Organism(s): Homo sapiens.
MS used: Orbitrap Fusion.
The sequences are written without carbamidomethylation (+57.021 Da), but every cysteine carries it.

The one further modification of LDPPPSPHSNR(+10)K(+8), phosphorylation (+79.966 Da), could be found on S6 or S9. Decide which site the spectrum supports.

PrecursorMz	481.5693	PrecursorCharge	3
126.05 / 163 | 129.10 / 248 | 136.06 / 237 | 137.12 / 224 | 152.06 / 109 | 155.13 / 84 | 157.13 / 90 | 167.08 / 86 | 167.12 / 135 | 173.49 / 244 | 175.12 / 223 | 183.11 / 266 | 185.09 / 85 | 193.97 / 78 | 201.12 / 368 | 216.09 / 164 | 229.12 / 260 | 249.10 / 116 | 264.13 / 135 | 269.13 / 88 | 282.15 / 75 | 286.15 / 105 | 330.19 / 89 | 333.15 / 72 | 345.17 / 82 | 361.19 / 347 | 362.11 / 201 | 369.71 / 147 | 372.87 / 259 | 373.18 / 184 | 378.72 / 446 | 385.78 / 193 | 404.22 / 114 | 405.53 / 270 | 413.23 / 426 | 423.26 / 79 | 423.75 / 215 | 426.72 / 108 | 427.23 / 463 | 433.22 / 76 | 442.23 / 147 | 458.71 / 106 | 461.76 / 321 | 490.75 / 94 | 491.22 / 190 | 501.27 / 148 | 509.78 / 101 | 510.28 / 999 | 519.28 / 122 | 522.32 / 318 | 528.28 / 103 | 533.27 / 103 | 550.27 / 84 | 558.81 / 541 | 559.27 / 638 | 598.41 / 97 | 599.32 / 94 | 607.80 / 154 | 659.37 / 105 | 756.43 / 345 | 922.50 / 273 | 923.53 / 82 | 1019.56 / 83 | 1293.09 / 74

Evidence: y6^2 at 378.72, y4 at 522.32 and y6 at 756.43. Fits S6. Does not fit S9. The site turns out to be S6: LDPPPS(ph)PHSNR(+10)K(+8).

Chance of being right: 0.99
Explained peaks: 155.13 = y1, 522.32 = y4, 659.37 = y5, 330.19 = y5^2, 756.43 = y6, 378.72 = y6^2, 559.27 = y9^2, 373.18 = y9^3, 607.80 = y10^2, 405.53 = y10^3, 229.12 = b2, 137.12 = y1-18, 369.71 = y6-18^2, 413.23 = y7-98^2, 922.50 = y8-98, 461.76 = y8-98^2, 1019.56 = y9-98, 510.28 = y9-98^2, 550.27 = y9-18^2, 558.81 = y10-98^2, 201.12 = a2, 362.11 = int(PPS(ph))